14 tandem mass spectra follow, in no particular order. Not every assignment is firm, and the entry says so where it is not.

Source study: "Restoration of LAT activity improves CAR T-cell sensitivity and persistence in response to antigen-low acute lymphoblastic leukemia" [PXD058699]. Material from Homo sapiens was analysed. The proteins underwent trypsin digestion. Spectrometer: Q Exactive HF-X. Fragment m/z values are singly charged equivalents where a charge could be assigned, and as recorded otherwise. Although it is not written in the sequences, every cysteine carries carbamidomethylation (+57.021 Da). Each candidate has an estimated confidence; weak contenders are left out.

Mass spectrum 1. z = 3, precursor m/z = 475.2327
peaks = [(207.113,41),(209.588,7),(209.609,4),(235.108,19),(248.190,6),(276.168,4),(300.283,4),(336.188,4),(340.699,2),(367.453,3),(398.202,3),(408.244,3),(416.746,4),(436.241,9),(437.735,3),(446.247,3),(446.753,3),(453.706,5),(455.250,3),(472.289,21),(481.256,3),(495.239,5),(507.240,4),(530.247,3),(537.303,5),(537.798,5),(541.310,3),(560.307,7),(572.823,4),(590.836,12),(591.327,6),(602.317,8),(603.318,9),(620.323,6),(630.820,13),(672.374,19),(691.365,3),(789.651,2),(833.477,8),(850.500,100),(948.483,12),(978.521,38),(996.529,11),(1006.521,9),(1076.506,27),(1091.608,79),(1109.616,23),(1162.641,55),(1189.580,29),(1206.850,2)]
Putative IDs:
#1 YALSGHRS(ph)PVTR	very high, 98%
Identified fragments:
1091.61	y10-H3PO4
1162.64	y11-H3PO4
207.11	a2
978.52	y9-H3PO4
1189.58	y10
1076.51	y9
472.29	y4
235.11	b2
630.82	y11²⁺
495.24	y8²⁺
276.17	y2
398.20	y6²⁺
541.31	y5-H3PO4
446.25	y8-H3PO4²⁺
530.25	y9-NH3²⁺

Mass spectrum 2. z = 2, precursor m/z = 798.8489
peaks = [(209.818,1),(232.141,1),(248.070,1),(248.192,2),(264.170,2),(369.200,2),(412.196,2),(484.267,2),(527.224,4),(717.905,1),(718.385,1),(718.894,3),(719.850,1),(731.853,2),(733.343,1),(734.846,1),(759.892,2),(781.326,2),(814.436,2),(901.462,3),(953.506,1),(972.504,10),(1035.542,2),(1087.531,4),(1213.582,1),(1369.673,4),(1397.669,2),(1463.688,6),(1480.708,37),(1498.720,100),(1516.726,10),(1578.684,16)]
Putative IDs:
#1 ERGS(ph)DASGQLFHGR	high, 90%
Identified fragments:
972.50	y9
527.22	b5-H3PO4
1369.67	y13-H3PO4
1087.53	y10
901.46	y8
412.20	b4-H3PO4
369.20	y3
814.44	y7
1213.58	y12-H3PO4
232.14	y2

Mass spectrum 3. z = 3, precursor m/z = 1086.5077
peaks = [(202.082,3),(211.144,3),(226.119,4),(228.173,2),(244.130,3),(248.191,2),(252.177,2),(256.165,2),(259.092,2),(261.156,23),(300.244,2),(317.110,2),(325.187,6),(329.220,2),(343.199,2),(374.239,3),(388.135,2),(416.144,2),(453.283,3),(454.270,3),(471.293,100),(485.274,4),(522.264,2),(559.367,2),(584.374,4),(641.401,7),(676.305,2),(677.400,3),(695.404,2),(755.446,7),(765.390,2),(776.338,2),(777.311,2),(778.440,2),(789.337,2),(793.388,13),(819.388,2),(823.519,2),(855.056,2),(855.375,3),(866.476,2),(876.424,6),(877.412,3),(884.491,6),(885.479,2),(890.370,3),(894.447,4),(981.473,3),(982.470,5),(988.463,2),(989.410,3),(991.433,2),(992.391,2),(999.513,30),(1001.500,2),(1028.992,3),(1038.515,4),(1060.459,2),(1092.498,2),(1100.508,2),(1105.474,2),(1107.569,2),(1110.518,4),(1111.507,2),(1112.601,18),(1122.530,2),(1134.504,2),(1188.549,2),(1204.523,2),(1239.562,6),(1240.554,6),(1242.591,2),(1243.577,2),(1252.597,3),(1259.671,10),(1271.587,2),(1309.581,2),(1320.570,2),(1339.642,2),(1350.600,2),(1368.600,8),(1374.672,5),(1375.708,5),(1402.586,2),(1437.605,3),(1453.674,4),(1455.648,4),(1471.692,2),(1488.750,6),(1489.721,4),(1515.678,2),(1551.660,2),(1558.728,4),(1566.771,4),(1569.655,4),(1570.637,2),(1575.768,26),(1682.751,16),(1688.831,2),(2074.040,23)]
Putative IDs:
#1 KVTSS(ph)PITSEEESNLSNDFIDENGLPINK	moderate, 70%
#2 KVTS(ph)SPITSEEESNLSNDFIDENGLPINK	very low, 30%
Identified fragments for the first candidate:
471.29	y4
999.51	y9
1575.77	y14
261.16	y2
1112.60	y10
1682.75	b15
793.39	b7
1259.67	y11
1368.60	b12
755.45	y7
641.40	y6
876.42	b8-H2O
884.49	y8
1239.56	b11
325.19	int(PIN)
1488.75	y13
1374.67	y12
982.47	y9-NH3
1110.52	b10
894.45	b8
584.37	y5
1569.66	b14
485.27	b5-H3PO4
1455.65	b13
1558.73	y14-NH3
211.14	b2-NH3
244.13	y2-NH3
454.27	y4-NH3
202.08	int(SN)
1437.61	b13-H2O
877.41	b8-NH3
453.28	y4-H2O
981.47	b9
374.24	y3
329.22	b3
317.11	int(SND)
1688.83	y15
1471.69	b14-H3PO4
259.09	int(EE)
416.14	int(DENG)
1092.50	b10-H2O
695.40	b7-H3PO4
866.48	y8-H2O
991.43	b18-NH3²⁺
1515.68	y27²⁺
765.39	a7
1350.60	b12-H2O
388.14	int(EEE)
1551.66	b14-H2O
776.34	b14-H2O²⁺
228.17	b2

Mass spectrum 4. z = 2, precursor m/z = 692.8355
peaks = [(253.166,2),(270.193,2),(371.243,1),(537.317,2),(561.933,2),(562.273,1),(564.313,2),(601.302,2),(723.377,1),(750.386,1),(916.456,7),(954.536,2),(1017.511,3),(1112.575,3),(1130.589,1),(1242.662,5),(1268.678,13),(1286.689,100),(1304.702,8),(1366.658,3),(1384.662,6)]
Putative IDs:
#1 IRTPS(ph)GEFLER	high, 85%
#2 IRT(ph)PSGEFLER	very low, 5%
Identified fragments for the first candidate:
916.46	y8-H3PO4
1384.66	prec
1112.58	b10-H3PO4
1017.51	y9-H3PO4
253.17	b2-NH3
270.19	b2
537.32	b5-H3PO4
564.31	y4
723.38	b7-H3PO4
750.39	y6
371.24	b3

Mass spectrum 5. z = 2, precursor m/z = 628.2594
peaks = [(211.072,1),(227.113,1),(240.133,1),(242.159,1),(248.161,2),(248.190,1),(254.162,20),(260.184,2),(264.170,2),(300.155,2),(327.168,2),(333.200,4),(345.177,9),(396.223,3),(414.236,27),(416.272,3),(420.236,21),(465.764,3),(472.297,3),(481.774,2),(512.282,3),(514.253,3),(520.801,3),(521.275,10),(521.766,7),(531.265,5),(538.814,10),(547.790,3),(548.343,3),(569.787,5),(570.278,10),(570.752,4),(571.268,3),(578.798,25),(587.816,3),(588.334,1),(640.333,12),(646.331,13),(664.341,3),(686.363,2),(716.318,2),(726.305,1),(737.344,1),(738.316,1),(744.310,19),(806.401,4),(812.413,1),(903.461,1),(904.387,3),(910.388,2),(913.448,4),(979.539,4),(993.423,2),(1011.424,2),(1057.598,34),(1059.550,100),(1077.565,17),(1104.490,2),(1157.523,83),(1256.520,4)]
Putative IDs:
#1 RPPS(ph)PEPS(ph)TK	high, 95%
Identified fragments:
414.24	y4-H3PO4
420.24	b4-H3PO4
254.16	b2
744.31	b6
646.33	b6-H3PO4
640.33	y6-H3PO4
333.20	b3-H2O
904.39	y8-H3PO4
1011.42	b9-H3PO4
248.16	y2
716.32	a6
910.39	b8-H3PO4
738.32	y6
726.31	b6-H2O

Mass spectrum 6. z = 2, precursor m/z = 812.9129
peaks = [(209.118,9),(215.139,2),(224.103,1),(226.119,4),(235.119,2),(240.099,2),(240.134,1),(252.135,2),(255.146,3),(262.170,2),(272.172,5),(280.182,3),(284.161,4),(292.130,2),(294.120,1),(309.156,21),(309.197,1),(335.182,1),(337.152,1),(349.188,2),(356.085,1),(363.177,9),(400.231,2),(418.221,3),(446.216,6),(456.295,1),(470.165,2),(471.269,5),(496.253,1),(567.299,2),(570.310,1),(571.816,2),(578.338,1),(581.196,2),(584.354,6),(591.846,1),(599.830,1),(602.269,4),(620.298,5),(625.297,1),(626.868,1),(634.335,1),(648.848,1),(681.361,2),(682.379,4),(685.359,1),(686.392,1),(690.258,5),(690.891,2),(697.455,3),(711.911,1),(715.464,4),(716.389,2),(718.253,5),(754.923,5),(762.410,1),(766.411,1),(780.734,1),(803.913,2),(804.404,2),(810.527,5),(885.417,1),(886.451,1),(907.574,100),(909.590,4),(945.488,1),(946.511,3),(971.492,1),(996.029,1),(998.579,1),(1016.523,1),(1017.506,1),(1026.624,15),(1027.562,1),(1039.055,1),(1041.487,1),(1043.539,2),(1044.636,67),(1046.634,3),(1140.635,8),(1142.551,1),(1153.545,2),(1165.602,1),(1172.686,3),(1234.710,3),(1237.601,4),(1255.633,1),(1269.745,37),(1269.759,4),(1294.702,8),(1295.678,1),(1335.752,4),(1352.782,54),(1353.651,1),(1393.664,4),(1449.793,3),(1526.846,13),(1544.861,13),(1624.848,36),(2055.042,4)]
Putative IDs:
#1 S(ph)STPQHPLLLAQPR	high, 85%
#2 SST(ph)PQHPLLLAQPR	very low, 5%
Identified fragments for the first candidate:
907.57	y8
1044.64	y9
1352.78	y12-H2O
1269.75	y11
363.18	int(PQH)
584.35	y5
690.26	a6
471.27	y4
810.53	y7
272.17	y2
718.25	b6
226.12	int(PQ)
1172.69	y10
255.15	y2-NH3
400.23	y3
804.40	prec-NH3²⁺
235.12	int(HP)
803.91	prec-H2O²⁺
581.20	b5
356.09	b3
626.87	y11-NH3²⁺
1041.49	b9
578.34	y10-NH3²⁺
1353.65	b12

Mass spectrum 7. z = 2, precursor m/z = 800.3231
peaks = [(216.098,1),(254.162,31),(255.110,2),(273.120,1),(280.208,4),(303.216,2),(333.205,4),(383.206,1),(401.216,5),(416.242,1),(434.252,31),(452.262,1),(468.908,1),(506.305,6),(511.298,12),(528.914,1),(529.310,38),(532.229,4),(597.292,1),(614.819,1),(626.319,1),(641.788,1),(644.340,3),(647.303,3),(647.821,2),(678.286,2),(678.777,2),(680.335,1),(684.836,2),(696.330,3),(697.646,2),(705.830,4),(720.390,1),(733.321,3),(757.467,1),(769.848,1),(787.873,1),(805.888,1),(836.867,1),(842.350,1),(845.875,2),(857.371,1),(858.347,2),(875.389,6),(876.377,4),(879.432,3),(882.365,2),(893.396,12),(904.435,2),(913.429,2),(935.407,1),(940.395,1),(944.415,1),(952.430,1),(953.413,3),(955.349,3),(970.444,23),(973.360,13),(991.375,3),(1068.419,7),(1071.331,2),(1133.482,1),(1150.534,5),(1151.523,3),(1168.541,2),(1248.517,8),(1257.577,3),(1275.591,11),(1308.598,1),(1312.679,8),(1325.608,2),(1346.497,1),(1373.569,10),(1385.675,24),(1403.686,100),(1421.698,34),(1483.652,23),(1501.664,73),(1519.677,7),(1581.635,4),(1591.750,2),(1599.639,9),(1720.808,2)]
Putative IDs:
#1 RPPT(ph)PCS(ph)DPERK	very high, 98%
Identified fragments:
529.31	y4
434.25	b4-H3PO4
254.16	b2
970.44	y8-H3PO4
973.36	b8-H3PO4
511.30	y4-H2O
1599.64	prec
1248.52	y10-H3PO4
1068.42	y8
532.23	b4
333.21	b3-H2O
644.34	y5
678.29	b11-H3PO4²⁺
1071.33	b8
303.22	y2
858.35	b7-H3PO4
1346.50	y10
626.32	y5-H2O
383.21	int(PER)

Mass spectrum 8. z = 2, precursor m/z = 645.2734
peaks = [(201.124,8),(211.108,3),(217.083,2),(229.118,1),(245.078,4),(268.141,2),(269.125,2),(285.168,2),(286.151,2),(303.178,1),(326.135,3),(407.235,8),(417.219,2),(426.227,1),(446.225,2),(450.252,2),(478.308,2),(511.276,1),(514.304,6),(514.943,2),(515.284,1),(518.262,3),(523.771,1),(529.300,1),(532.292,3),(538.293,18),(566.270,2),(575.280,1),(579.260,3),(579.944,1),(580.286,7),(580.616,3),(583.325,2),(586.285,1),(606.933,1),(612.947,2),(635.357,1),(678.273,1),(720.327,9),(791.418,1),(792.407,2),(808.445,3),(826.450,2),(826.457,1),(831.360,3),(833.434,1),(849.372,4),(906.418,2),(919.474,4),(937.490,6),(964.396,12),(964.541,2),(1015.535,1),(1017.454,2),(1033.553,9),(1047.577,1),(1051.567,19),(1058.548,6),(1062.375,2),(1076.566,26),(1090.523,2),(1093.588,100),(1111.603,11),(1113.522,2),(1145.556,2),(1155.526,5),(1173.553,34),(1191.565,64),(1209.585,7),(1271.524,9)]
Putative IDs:
#1 ERS(ph)RS(ph)PIER	high, 90%
Identified fragments:
514.30	y4
1017.45	b8-H3PO4
583.33	y5-H3PO4
268.14	b2-H2O
286.15	b2
269.13	b2-NH3
906.42	y7-H3PO4
678.27	b5-H3PO4
511.28	b4-H3PO4

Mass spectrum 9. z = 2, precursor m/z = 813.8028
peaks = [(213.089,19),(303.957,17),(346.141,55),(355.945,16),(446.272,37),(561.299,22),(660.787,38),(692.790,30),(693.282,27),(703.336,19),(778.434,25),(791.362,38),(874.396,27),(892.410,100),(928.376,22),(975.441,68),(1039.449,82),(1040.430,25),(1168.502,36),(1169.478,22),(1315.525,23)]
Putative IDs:
#1 GSS(ph)FEM(ox)TDDDSAIR	moderate, 70%
#2 GS(ph)SFEM(ox)TDDDSAIR	very low, 30%
Identified fragments for the first candidate:
892.41	y8
1039.45	y9
975.44	y9-CH4SO
791.36	y7
446.27	y4
1168.50	y10
692.79	y12-H3PO4²⁺
874.40	y8-H2O
1315.53	y11
561.30	y5

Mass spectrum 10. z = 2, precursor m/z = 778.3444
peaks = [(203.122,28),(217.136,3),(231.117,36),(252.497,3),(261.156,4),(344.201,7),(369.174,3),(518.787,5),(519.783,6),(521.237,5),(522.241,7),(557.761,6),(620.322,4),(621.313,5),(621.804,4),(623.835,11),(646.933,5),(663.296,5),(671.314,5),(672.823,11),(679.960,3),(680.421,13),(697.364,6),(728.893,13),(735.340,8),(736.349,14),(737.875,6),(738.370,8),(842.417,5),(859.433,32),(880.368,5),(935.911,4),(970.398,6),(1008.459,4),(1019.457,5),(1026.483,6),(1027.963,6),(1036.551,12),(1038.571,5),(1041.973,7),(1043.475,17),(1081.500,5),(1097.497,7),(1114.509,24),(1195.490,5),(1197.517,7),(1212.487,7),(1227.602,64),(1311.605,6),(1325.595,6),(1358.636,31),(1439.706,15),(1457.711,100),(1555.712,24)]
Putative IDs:
#1 VMLADS(ph)PREESNK	very high, 99%
Identified fragments:
1227.60	y11-H3PO4
231.12	b2
859.43	y7
1358.64	y12-H3PO4
203.12	a2
1114.51	y10-H3PO4
1043.48	y9-H3PO4
1212.49	y10
344.20	b3
522.24	y9-H3PO4²⁺
1325.60	y11
557.76	y10-H3PO4²⁺
1311.61	b12-H3PO4
842.42	y7-NH3
663.30	y11²⁺
261.16	y2

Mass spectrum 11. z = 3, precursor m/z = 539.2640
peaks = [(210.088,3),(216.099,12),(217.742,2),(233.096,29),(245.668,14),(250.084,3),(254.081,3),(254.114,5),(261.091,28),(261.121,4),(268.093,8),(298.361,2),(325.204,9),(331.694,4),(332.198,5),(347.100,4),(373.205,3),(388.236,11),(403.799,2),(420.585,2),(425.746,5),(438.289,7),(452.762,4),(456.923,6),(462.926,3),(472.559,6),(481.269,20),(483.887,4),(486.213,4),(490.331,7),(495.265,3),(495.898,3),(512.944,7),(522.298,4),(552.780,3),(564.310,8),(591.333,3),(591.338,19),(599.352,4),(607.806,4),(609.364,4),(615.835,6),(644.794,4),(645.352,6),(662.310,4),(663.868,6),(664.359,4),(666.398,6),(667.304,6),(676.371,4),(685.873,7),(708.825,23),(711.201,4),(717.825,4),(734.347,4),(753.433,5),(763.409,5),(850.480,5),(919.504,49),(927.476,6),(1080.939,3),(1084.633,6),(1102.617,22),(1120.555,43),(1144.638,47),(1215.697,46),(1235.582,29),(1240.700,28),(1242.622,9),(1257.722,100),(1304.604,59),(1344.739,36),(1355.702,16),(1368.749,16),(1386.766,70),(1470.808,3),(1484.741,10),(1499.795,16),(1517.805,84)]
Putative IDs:
#1 MEITIRNS(ph)PYRR	high, 90%
Identified fragments:
1257.72	y10-H3PO4
1386.77	y11-H3PO4
1144.64	y9-H3PO4
233.10	a2
261.09	b2
591.34	y4
1355.70	y10
1484.74	y11
1242.62	y9
927.48	b8-H3PO4
522.30	y8-H3PO4²⁺

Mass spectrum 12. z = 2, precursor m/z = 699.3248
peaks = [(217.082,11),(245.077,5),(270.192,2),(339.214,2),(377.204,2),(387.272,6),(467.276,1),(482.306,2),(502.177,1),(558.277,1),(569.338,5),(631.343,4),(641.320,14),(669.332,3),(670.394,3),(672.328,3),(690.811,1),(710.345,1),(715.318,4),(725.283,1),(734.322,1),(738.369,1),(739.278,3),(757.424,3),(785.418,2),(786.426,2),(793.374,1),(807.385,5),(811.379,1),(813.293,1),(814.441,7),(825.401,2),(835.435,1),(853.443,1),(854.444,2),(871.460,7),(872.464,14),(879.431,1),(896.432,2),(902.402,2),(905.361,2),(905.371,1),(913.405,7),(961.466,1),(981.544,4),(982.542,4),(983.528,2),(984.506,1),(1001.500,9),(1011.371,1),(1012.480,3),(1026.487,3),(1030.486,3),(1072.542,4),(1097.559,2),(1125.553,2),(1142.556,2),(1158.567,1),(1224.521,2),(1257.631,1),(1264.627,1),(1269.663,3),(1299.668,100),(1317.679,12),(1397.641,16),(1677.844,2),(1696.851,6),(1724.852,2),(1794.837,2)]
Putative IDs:
#1 RLS(ph)QSDEDVIR	high, 90%
Identified fragments:
1397.64	prec
913.41	b8-H3PO4
387.27	y3
631.34	y5
669.33	b6-H3PO4
1012.48	b9-H3PO4
1030.49	y9-H3PO4
1224.52	y10-NH3
339.21	b3-H3PO4
1125.55	b10-H3PO4
270.19	b2
690.81	prec-NH3²⁺
1011.37	b8
961.47	y8
467.28	b4-H3PO4

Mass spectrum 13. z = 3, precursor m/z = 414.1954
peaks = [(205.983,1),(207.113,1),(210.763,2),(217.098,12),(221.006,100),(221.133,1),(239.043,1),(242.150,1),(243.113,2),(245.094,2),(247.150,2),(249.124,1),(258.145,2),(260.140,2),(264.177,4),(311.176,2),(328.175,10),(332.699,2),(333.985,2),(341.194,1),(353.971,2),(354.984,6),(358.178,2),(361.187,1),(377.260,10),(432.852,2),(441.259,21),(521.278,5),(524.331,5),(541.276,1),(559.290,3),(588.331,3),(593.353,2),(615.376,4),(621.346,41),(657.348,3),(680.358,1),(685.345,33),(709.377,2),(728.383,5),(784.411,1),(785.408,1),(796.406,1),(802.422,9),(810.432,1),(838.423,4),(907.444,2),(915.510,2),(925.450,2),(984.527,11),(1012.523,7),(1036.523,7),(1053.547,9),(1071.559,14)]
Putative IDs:
#1 AS(ph)SLSRPWEK	low, 60%
#2 ASS(ph)LSRPWEK	very low, 25%
Identified fragments for the first candidate:
1071.56	y9-H3PO4
984.53	y8-H2O
802.42	y6
559.29	y4
258.15	y2-H2O
915.51	y7
541.28	y4-H2O
239.04	b2
785.41	y6-NH3
341.19	b7-H3PO4²⁺
784.41	y6-H2O

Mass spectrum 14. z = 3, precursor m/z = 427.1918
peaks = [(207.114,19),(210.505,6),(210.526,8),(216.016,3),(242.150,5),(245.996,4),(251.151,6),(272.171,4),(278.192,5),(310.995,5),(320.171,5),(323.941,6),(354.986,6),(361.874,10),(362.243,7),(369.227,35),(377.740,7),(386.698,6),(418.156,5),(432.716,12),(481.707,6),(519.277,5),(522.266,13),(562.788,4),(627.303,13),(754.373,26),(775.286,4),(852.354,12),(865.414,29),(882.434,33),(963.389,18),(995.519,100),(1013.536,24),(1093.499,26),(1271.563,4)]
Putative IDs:
#1 GELQCRS(ph)PPR	very high, 99%
Identified fragments:
995.52	y8-H3PO4
369.23	y3
882.43	y7-H3PO4
754.37	y6-H3PO4
1093.50	y8
963.39	y7-NH3
852.35	y6
481.71	y7-H2O²⁺
242.15	int(LQ)
562.79	y9-H3PO4²⁺
272.17	y2